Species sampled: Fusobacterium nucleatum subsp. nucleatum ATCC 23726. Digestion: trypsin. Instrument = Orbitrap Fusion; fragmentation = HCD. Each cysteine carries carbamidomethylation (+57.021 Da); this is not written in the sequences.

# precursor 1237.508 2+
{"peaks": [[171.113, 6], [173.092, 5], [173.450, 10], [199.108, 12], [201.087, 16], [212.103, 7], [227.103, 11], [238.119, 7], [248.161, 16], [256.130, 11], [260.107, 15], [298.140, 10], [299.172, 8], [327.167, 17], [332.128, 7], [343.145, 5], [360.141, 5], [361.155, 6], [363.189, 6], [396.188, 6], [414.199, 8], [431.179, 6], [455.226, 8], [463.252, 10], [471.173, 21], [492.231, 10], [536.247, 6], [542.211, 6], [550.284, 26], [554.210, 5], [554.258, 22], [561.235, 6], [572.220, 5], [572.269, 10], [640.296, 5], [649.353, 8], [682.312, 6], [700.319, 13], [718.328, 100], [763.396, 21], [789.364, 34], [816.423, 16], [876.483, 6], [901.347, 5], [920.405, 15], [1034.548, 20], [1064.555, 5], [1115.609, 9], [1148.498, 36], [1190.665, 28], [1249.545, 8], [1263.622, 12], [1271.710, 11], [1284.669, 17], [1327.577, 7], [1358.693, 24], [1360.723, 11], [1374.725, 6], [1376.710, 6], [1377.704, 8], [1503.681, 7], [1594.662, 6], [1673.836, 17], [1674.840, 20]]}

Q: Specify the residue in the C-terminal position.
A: Lysine (K).

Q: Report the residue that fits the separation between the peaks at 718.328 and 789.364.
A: A difference of 71.036 is observed; it matches alanine (A), residue mass 71.037.

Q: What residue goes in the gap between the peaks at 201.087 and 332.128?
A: gap=131.041; residue=methionine (M); residue mass=131.040

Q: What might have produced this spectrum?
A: AEMQTSTMSEETPMMAPEEDTK
Assignment confidence: 99%

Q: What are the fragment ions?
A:
ion	m/z
a2	173.09
b2	201.09
y2	248.16
int APE	298.14
b3	332.13
int MQT-H2O	343.15
int EET	360.14
int MQT	361.16
y3	363.19
int PMMA	431.18
int PEED	471.17
y4	492.23
b5	561.24
int PEEDT	572.22
y6-H2O	700.32
y6	718.33
y7	789.36
y8	920.41
y10	1148.50
y11	1249.55
y14	1594.66

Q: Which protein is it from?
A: Lipoprotein (HMPREF0397_0517, D5RBD2), residues 59 to 80.

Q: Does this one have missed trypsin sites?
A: Missed sites: 0.

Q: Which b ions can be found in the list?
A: b2, b3 and b5.